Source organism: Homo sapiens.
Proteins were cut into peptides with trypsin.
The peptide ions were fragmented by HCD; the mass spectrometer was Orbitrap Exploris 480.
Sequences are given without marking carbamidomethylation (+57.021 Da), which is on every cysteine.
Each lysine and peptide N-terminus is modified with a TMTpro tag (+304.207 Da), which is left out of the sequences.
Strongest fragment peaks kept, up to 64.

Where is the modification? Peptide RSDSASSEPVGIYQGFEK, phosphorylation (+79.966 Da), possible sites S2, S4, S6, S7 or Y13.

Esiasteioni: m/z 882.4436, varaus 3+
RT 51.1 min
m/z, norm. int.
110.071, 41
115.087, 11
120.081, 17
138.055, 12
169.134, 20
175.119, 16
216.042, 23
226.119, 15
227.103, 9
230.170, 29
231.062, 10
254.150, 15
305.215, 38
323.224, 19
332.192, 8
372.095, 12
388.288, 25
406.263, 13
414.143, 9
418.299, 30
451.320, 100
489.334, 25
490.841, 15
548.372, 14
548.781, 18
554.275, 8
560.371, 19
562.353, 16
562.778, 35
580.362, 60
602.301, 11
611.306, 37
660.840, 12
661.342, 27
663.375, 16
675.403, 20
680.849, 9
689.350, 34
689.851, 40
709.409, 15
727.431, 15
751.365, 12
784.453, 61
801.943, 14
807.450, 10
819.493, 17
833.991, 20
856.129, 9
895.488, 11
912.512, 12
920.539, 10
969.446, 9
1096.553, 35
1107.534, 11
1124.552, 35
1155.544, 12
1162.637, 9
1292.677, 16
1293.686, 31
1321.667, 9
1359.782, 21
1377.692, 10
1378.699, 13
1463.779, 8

RSDSASSEPVGIY[Phospho]QGFEK, with Y13 as the site. ion(s): b8++ at 562.778, b9++ at 611.306 and b8 at 1124.552 | fits: Y13 | does not fit: S7. The modification must be on Y13, not on S6, to fit b8++ at 562.778, b9++ at 611.306 and b8 at 1124.552. The observation of b8++ at 562.778, b9++ at 611.306 and b8 at 1124.552 is consistent with Y13 and inconsistent with S4.

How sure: confident, 99%
Peak annotations: y1 at 451.320; y2 at 580.362; y3 at 727.431; y4 at 784.453; y5 at 912.512; y6 at 1155.544; b3 at 663.375; b3++ at 332.192; b8 at 1124.552; b8++ at 562.778; b9++ at 611.306; b10++ at 660.840; b11 at 1377.692; b11++ at 689.350; y2-H2O at 562.353; y5-NH3 at 895.488; b8-NH3 at 1107.534; b9-H2O++ at 602.301; a8 at 1096.553; int. EP at 227.103; int. PVG at 254.150; int. Y[Phospho]Q at 372.095; int. GIY[Phospho] at 414.143; F immonium at 120.081; Y(ph) immonium at 216.042; whole tag at 305.215; b11++ M+1 at 689.851; b11 M+1 at 1378.699